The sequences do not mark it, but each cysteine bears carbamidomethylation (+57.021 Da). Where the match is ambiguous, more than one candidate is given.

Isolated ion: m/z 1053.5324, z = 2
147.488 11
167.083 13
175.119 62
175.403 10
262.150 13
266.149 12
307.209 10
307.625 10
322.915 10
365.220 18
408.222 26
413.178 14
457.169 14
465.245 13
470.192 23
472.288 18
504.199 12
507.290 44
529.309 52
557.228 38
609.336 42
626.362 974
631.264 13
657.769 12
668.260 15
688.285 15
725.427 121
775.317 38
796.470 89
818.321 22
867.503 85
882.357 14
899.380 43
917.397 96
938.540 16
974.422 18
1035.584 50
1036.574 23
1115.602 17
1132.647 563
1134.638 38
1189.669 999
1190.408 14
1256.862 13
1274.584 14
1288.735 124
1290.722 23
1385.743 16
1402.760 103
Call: AASGGSGSENVGPPAAAVPGPLSR
Probability correct: 0.99
Alternative assignments: n/a
Molecular formula: C88H144N28O32; Mass error: +0.0 ppm; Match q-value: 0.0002; Protein match: Isoform 2 of Serine/threonine-protein kinase TAO2 (TAOK2, Q9UL54-2); Protein's organism: Homo sapiens; Precursor neutral mass: 2105.050 Da
Fragment ions:
175.119  y1
262.150  y2
266.149  int PPA
365.220  int PGPL
408.222  int PPAAA
413.178  b6-H2O
472.288  y4
507.290  int PPAAAV
529.309  y5
557.228  b8-H2O
609.336  y6-NH3
626.362  y6
725.427  y7
796.470  y8
818.321  b10
867.503  y9
899.380  b11-H2O
917.397  b11
938.540  y10
974.422  b12
1035.584  y11
1132.647  y12
1189.669  y13
1288.735  y14
1385.743  y15-NH3

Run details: The sample originates from Homo sapiens. Conditions of this sample: strain: MCF7; material: whole cell lysate; extract: affinity pull-down on immobilised UNC0965 (biotinylated UNC0638). Digestion enzyme: trypsin. The data come from Q Exactive. Processing: isotope clusters collapsed and converted to charge 1; other peaks left as measured.